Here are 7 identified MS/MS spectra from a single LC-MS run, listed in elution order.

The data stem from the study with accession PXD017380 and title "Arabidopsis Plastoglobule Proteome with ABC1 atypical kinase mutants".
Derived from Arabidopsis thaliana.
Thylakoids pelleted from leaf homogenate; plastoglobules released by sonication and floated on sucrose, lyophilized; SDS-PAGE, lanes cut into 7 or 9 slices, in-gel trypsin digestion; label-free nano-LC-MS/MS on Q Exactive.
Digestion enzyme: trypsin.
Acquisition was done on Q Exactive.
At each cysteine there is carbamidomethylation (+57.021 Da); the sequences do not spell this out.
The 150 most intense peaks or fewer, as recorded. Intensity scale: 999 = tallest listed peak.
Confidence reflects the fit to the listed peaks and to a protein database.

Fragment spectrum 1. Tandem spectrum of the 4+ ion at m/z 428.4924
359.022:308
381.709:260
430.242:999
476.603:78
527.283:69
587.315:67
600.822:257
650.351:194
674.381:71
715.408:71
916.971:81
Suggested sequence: [Acetyl]-AGIKVFGHPASTATRR
Estimated probability: 0.90
Elemental formula: C75H123N25O21
Peak labels: 381.71 (y7^2), 430.24 (y8^2 +P), 527.28 (y10^2 +GH), 600.82 (y11^2 +F), 650.35 (y12^2 +V), 476.60 (y13^3 +K), 715.41 (b7)

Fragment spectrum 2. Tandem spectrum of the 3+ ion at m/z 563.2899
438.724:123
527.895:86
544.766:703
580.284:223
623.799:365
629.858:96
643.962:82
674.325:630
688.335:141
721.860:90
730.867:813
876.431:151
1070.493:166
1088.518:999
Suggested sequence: NILTSAPDGNREAAMK
Estimated probability: 0.90
Elemental formula: C69H118N22O25S
Peak labels: 876.43 (y8), 438.72 (y8^2), 1088.52 (y10 +PD), 544.77 (y10^2), 580.28 (y11^2 +A), 623.80 (y12^2 +S), 674.33 (y13^2 +T), 730.87 (y14^2 +L), 721.86 (y14-H2O^2)

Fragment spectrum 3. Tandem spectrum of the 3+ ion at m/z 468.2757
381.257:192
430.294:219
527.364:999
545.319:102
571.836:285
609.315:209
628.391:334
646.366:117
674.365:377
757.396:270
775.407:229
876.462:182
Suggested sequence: FLRQETTPGLIK
Estimated probability: 0.99
Elemental formula: C64H107N17O18
Source protein: Glutathione S-transferase U13 (GSTU13, Q9FUS6)
Peak labels: 430.29 (y4), 527.36 (y5 +P), 628.39 (y6 +T), 571.84 (y10^2), 545.32 (b4), 674.37 (b5 +E), 775.41 (b6 +T), 876.46 (b7 +T), 757.40 (b6-H2O), 646.37 (a5)

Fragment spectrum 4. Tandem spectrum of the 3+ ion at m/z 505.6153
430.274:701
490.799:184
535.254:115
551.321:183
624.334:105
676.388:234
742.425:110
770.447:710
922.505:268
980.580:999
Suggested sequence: YGSNLPLPKDPSVK
Estimated probability: 0.90
Elemental formula: C69H111N17O21
Source protein: Heme-binding-like protein At3g10130, chloroplastic (At3g10130, Q9SR77)
Peak labels: 430.27 (y4), 770.45 (y7 +PKD), 980.58 (y9 +PL), 490.80 (y9^2), 676.39 (y13^2), 535.25 (b5), 551.32 (internal PLPKD)

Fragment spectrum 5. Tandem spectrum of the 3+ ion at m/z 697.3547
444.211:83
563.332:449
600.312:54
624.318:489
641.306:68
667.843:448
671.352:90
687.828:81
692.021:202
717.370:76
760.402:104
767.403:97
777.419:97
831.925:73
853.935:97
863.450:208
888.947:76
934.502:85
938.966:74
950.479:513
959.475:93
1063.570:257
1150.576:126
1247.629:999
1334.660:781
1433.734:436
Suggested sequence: NVTNEVVSPSEEEIPYKR
Estimated probability: 0.90
Elemental formula: C90H144N24O33
Peak labels: 563.33 (y4), 934.50 (y7 +EEI), 1150.58 (y9 +SE), 1247.63 (y10 +P), 624.32 (y10^2), 1334.66 (y11 +S), 1433.73 (y12 +V), 717.37 (y12^2), 938.97 (y16^2), 444.21 (internal VTNE)

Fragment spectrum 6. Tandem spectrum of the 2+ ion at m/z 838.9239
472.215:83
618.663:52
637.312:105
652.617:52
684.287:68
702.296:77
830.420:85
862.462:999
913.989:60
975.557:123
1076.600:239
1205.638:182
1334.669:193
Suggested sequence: NDLEETLPKPYMAR
Estimated probability: 0.90
Elemental formula: C73H117N19O24S
Source protein: Probable peroxygenase 3 (PXG3, O22788)
Peak labels: 637.31 (y5), 862.46 (y7 +PK), 975.56 (y8 +L), 1076.60 (y9 +T), 1205.64 (y10 +E), 1334.67 (y11 +E), 702.30 (b6), 684.29 (b6-H2O), 830.42 (prec-NH3^2)

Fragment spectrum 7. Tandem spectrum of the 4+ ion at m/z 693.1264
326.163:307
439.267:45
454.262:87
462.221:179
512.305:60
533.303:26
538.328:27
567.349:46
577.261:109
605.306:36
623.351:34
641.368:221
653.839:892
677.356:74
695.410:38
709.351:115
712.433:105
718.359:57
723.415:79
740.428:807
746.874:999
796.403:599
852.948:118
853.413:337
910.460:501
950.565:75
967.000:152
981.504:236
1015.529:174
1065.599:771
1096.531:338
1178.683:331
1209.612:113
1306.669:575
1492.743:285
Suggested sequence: KVNGIEVPLDLVGEPLDKIYDSAER
Estimated probability: 0.99
Elemental formula: C123H201N31O41
Peak labels: 577.26 (y5), 853.41 (y7 +IY), 981.50 (y8 +K), 1096.53 (y9 +D), 1209.61 (y10 +L), 605.31 (y10^2), 1306.67 (y11 +P), 653.84 (y11^2), 718.36 (y12^2 +E), 1492.74 (y13 +G), 746.87 (y13^2), 796.40 (y14^2 +V), 852.95 (y15^2 +L), 910.46 (y16^2 +D), 967.00 (y17^2 +L), 1015.53 (y18^2 +P), 677.36 (y18^3), 641.37 (b6), 740.43 (b7 +V), 950.57 (b9 +PL), 1065.60 (b10 +D), 533.30 (b10^2), 1178.68 (b11 +L), 709.35 (y12-H2O^2), 623.35 (b6-H2O), 712.43 (a7), 538.33 (internal PLDLV), 567.35 (internal PLDKI)